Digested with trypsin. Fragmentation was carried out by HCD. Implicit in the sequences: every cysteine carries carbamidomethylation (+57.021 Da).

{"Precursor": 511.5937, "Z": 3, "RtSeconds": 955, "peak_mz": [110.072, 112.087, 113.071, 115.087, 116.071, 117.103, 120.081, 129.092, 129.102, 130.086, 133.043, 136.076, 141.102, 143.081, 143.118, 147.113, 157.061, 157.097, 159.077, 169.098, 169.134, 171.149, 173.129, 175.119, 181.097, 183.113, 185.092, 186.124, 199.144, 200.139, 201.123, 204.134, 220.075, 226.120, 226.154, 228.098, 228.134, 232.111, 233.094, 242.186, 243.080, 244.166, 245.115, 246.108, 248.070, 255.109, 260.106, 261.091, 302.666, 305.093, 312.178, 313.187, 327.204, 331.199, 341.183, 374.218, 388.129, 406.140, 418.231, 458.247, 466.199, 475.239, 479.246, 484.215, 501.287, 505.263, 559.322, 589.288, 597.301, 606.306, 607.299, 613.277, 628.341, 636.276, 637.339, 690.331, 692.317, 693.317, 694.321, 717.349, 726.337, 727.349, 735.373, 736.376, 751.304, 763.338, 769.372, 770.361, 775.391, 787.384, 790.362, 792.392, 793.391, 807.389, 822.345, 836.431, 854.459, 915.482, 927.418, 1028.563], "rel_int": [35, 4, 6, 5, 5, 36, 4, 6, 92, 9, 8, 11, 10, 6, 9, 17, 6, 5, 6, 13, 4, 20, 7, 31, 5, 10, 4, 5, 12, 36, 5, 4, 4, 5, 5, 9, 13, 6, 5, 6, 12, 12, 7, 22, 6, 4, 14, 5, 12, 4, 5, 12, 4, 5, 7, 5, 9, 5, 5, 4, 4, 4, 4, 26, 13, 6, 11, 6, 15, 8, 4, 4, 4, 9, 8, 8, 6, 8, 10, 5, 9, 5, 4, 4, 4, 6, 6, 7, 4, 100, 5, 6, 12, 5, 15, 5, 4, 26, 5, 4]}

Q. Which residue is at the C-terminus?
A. Residue: arginine (R).

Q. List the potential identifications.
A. VCSGTIKPTNYHR (0.99)

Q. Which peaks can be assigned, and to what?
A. y6 at 787.384 | immonium H at 110.072 | y1 at 175.119 | y7 at 915.482 | int(SGT) at 246.108 | b2 at 260.106 | immonium Y at 136.076 | int(SGT-H2O) at 228.098 | immonium C(cam) at 133.043 | y5 at 690.331 | y11 2+ at 637.339 | y6-NH3 at 770.361 | a2 at 232.111 | y4 at 589.288 | y6-H2O at 769.372 | y2 at 312.178 | int(CSGT) at 406.140 | y12 2+ at 717.349 | y3 at 475.239 | y7 2+ at 458.247 | int(CSG) at 305.093 | immonium R-NH3 at 112.087 | int(KPT) at 327.204 | y8 at 1028.563 | int(PTNYH) at 613.277
Probably co-isolated: DRPDLESNTSSSPK (3+, m/z 511.58): y1 at 147.113 | y2 at 244.166 | y3 at 331.199 | y4 at 418.231 | b4 at 484.215 | y5 at 505.263 | b5 at 597.301 | y6 at 606.306 | b6 at 726.337 | y8 at 807.389 | b8 at 927.418